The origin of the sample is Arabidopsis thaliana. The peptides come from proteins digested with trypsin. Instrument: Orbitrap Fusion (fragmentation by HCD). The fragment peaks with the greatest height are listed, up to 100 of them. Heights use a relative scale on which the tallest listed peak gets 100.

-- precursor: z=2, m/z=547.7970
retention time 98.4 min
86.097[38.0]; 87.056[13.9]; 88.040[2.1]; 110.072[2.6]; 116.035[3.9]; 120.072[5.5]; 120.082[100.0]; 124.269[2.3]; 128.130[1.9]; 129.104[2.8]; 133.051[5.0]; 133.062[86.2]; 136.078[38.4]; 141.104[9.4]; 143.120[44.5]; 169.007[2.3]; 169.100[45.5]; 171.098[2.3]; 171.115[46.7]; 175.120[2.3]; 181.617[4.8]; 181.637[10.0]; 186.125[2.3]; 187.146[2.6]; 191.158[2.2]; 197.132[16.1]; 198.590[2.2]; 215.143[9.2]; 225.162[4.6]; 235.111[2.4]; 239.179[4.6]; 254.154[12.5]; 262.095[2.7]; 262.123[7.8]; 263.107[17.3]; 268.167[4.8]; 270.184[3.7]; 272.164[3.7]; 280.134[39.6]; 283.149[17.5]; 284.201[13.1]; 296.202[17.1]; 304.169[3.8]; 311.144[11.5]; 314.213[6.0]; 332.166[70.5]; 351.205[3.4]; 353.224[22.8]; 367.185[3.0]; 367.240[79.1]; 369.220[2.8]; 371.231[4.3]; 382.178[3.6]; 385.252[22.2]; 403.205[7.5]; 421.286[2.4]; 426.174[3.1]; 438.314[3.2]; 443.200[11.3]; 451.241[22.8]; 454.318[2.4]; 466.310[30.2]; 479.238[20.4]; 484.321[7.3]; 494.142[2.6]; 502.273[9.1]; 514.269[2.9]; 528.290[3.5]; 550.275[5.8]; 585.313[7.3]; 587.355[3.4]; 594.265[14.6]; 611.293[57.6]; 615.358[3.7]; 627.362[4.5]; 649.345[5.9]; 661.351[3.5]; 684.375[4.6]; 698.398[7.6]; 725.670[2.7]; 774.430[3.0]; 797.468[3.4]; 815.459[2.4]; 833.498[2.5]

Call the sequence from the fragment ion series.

A neutral mass of 1093.579 Da follows from the precursor at m/z 547.7970 with charge 2+.

The y-ion series, read from the C-terminus, with a start of 19.018 (water plus a proton):
y1 133.062: +114.044 = N
y2 280.134: +147.072 = F
y3 443.200: +163.066 = Y
y5 611.293: +168.093 = a mass that would fit A + P
From the final y ion to the full peptide (MH+): 483.29 = a stretch of undetermined residues

For the b series, read from the N-terminus and start from a proton (1.007):
b2 171.115: +170.108 = a mass that would fit A + V, or G + L/I
b3 284.201: +113.086 = L/I
b4 385.252: +101.051 = T
b5 484.321: +99.069 = V

Partial sequence: {170.108}LTV{168.093}YFN. I and L are not distinguished.

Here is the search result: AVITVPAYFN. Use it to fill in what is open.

170.108 Da is AV, whose residues add up to 170.106.
168.093 Da is PA, whose residues add up to 168.090.
Calculated mass 1093.581 Da; observed 1093.579 Da.

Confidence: 0.99
What each peak is:
86.10  Imm-L/I
87.06  Imm-N
116.04  y_1-NH3
120.08  Imm-F
133.06  y_1
136.08  Imm-Y
141.10  int(PA-CO)
143.12  a_2
169.10  int(PA)
171.12  b_2
187.15  int(IT-CO)
197.13  int(VP)
215.14  int(IT)
235.11  int(AY)
262.12  y_2-H2O
263.11  y_2-NH3
268.17  int(VPA)
280.13  y_2
283.15  int(YF-CO)
284.20  b_3
296.20  int(VIT-H2O)
311.14  int(YF)
314.21  int(VIT)
332.17  int(PAY)
367.24  b_4-H2O
369.22  int(TVPA)
385.25  b_4
426.17  y_3-NH3
443.20  y_3
466.31  b_5-H2O
479.24  int(PAYF)
484.32  b_5
594.27  y_5-NH3
611.29  y_5
797.47  b_8-H2O